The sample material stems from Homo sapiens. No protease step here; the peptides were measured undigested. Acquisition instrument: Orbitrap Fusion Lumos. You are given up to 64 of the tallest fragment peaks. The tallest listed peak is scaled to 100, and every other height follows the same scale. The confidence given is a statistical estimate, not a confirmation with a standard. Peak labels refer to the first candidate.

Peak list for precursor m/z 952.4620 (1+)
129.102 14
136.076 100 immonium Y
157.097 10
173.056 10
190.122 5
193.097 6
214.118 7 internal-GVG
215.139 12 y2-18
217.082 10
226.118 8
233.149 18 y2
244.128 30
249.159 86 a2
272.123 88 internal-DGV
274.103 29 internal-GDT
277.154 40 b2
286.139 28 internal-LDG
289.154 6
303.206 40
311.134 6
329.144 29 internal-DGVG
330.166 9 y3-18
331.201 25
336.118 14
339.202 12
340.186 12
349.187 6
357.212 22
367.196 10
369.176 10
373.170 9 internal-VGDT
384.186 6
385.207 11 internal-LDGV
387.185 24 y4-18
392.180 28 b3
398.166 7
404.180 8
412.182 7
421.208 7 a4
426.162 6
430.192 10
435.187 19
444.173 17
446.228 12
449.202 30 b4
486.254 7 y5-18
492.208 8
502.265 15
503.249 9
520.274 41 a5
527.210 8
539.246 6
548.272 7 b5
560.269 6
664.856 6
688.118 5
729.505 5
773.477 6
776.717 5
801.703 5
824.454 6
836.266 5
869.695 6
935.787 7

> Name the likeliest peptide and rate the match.
1) YLDGVGDTL (98%)

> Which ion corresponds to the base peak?
m/z 136.076 = immonium Y; the immonium ion of tyrosine.